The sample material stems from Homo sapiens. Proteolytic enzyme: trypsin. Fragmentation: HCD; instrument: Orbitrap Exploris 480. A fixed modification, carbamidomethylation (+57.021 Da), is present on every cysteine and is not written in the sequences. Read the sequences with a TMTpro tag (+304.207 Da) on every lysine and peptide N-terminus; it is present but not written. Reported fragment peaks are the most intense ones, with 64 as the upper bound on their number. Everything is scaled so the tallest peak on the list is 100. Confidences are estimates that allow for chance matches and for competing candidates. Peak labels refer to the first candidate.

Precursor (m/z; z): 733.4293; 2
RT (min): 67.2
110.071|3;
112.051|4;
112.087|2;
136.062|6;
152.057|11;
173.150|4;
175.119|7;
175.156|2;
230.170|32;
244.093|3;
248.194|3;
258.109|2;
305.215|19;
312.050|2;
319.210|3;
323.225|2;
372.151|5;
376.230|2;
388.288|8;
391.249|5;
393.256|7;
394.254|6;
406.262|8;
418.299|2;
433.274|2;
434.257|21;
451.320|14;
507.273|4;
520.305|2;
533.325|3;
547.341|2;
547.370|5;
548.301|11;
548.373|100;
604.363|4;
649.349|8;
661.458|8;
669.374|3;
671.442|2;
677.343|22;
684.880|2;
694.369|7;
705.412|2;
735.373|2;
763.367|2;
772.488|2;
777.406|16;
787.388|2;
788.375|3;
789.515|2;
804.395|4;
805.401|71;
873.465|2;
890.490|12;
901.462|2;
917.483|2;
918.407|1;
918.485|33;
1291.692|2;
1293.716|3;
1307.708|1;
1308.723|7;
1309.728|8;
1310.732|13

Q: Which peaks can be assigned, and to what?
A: 451.320 is y1 +K, 548.373 is y2 +P, 661.458 is y3 +I, 789.515 is y4 +Q, 434.257 is b1 +E, 548.301 is b2 +N, 677.343 is b3 +E, 805.401 is b4 +Q, 918.485 is b5 +I, 772.488 is y4-NH3, 787.388 is b4-H2O, 788.375 is b4-NH3, 901.462 is b5-NH3, 406.262 is a1, 520.305 is a2, 649.349 is a3, 777.406 is a4, 890.490 is a5, 244.093 is int NE, 258.109 is int EQ, 372.151 is int NEQ, 305.215 is intact tag

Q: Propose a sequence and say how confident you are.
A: ENEQIPK
Confidence in the match: 0.99

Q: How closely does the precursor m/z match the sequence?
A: Since the calculated m/z is 733.4289, the error works out to +0.5 ppm.

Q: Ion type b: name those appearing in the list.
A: b1, b2, b3, b4 and b5.